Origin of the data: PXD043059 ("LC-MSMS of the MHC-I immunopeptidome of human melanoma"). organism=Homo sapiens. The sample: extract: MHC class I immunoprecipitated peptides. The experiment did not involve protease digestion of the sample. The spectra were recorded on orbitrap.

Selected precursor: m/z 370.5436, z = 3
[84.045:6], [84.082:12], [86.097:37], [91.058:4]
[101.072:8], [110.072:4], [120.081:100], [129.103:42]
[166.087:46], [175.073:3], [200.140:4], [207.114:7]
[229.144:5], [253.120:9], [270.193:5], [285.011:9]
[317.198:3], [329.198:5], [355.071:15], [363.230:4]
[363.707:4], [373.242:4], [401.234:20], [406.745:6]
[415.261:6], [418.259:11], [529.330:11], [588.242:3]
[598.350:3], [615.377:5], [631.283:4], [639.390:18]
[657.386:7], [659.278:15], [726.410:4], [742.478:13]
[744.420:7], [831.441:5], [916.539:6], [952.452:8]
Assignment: RLMKQISSF, 0.95
Molecular formula: C49H84N14O13S | Theoretical neutral mass: 1108.6063 Da | Precursor error: +2.4 ppm | Explained intensity: 56% | Backbone bonds with an ion: 6 of 8 | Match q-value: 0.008 | Residues the ladder does not order: R1-L2, I6-S7
Peak labels: {"y1": 166.087, "y2": 253.120, "b2": 270.193, "b3": 401.234, "b4": 529.330, "b5": 657.386, "b5^2+": 329.198, "a3": 373.242, "int. SS": 175.073, "Imm-Q-17": 84.045, "Imm-K-17": 84.082, "Imm-L/I": 86.097, "Imm-Q": 101.072, "Imm-F": 120.081}